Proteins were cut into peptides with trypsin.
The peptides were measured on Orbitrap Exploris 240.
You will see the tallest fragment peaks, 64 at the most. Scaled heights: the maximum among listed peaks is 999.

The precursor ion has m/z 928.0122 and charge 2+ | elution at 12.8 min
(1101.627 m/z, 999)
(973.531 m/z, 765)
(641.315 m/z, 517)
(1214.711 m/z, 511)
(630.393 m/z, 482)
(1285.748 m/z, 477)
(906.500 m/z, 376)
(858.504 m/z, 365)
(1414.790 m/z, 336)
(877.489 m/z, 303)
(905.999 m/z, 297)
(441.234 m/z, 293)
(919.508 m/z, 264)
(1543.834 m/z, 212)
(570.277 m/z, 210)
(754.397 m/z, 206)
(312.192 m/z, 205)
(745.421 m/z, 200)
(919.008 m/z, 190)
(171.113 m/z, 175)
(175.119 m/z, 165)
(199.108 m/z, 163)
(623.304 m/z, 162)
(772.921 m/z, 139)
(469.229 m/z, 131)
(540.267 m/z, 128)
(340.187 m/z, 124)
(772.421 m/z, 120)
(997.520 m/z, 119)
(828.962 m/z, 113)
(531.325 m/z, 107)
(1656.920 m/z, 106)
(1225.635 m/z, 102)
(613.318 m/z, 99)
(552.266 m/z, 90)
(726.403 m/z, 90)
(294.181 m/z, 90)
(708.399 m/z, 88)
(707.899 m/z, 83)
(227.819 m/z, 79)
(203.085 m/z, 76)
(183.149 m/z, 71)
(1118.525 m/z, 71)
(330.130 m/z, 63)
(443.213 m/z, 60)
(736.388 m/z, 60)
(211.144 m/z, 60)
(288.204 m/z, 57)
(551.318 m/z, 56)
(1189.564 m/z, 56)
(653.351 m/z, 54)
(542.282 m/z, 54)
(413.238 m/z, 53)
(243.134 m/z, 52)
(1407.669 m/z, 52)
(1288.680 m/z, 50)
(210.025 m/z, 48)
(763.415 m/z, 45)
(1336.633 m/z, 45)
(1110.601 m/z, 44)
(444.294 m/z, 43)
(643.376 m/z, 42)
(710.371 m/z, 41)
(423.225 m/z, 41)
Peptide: TPLEEAIKDIDVSGVLR, probability 70%; or TPIEEAIKDIDVSGVLR, probability 25%
The sequence fits with Ile and with Leu.
Ions assigned under the best match: 175.119 is y1 | 288.204 is y2 | 444.294 is y4 | 531.325 is y5 | 630.393 is y6 | 745.421 is y7 | 858.504 is y8 | 973.531 is y9 | 1101.627 is y10 | 551.318 is y10++ | 1214.711 is y11 | 1285.748 is y12 | 643.376 is y12++ | 1414.790 is y13 | 707.899 is y13++ | 1543.834 is y14 | 772.421 is y14++ | 1656.920 is y15 | 828.962 is y15++ | 877.489 is y16++ | 199.108 is b2 | 312.192 is b3 | 441.234 is b4 | 570.277 is b5 | 641.315 is b6 | 754.397 is b7 | 997.520 is b9 | 1110.601 is b10 | 1225.635 is b11 | 613.318 is b11++ | 763.415 is y14-H2O++ | 294.181 is b3-H2O | 423.225 is b4-H2O | 552.266 is b5-H2O | 623.304 is b6-H2O | 736.388 is b7-H2O | 171.113 is a2 | 413.238 is a4 | 542.282 is a5 | 726.403 is a7 | 919.008 is parent-H2O++ | 183.149 is int(PL-CO) | 211.144 is int(PL) | 243.134 is int(LE) | 330.130 is int(EEA) | 340.187 is int(PLE) | 443.213 is int(LEEA) | 469.229 is int(PLEE) | 540.267 is int(PLEEA) | 653.351 is int(PLEEAI) | 708.399 is y13++ 13C | 772.921 is y14++ 13C | 919.508 is parent-H2O++ 13C